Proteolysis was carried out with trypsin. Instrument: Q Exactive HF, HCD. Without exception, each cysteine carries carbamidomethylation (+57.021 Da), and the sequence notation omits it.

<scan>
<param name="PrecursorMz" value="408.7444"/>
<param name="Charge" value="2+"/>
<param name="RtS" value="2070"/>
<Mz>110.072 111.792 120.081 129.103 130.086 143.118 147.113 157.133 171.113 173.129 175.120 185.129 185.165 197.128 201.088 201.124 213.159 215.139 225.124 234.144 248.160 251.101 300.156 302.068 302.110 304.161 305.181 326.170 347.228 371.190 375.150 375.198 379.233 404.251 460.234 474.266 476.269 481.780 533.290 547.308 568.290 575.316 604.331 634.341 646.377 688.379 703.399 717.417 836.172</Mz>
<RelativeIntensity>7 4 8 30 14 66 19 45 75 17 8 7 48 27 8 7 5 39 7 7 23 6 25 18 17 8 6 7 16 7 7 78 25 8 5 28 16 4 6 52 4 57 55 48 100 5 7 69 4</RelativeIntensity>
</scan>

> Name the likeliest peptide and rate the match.
VAVAEVTK (firm, 99%)

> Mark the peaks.
129.10: y1-H2O; 130.09: y1-NH3; 143.12: a2; 147.11: y1; 171.11: b2; 248.16: y2; 300.16: internal-VAE; 347.23: y3; 371.19: internal-AVAE; 476.27: y4; 547.31: y5; 646.38: y6; 717.42: y7

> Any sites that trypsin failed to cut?
None were missed.

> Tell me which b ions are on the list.
b2.

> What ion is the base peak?
Identity of m/z 646.377: y6 - the last 6 residues (VAEVTK), charge 1+.

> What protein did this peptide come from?
Uncharacterized protein (BSQ49_01345, A0A3Q8C8H9, Liquorilactobacillus hordei), residues 54 to 61.